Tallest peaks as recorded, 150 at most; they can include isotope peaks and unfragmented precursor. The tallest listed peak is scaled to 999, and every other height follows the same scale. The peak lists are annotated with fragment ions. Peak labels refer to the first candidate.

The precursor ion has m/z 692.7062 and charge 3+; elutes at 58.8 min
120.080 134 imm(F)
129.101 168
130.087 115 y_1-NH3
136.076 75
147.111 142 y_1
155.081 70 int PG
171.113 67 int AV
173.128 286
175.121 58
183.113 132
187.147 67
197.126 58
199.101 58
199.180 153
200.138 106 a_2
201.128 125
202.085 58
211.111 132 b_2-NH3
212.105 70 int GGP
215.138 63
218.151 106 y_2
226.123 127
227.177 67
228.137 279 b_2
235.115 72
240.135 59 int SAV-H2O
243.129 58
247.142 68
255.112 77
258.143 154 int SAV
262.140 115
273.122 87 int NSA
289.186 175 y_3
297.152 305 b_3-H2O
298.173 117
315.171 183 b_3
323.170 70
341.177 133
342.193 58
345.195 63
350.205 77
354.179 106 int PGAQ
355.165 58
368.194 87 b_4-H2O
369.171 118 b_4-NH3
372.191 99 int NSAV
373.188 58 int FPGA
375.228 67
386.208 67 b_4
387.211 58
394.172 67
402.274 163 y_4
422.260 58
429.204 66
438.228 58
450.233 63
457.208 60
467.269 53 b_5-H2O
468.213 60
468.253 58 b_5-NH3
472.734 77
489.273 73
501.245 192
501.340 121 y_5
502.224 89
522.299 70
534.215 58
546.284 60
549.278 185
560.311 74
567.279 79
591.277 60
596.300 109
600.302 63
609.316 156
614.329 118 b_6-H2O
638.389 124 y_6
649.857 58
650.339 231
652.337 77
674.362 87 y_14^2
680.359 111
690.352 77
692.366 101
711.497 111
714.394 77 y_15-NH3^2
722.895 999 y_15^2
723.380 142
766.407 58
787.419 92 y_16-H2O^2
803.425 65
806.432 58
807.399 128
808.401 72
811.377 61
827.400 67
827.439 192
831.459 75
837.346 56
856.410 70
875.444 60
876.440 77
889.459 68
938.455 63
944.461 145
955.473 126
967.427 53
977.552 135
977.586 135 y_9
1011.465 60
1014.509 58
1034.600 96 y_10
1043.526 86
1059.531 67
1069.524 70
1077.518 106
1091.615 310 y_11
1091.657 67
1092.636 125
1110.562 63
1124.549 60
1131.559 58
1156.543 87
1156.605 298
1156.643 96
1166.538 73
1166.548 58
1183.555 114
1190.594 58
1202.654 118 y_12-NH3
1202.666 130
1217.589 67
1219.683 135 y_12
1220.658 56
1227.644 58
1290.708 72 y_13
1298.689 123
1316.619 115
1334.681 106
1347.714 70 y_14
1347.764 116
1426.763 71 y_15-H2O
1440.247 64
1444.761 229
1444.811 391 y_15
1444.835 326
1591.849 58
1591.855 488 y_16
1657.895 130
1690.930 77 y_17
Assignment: LNSAVFPGAQGGPLEHVIAAK
How sure: 0.99
Other contenders: n/a
Mods: none | Mass error: -9.4 ppm | Intensity explained: 39% | Bonds covered: 17 of 20 | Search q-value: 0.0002 | Precursor neutral mass: 2075.097 Da | Order not shown by the fragments: L1-N2, P13-E15

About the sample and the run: Digestion protease: trypsin. The instrument in this experiment was Orbitrap Fusion.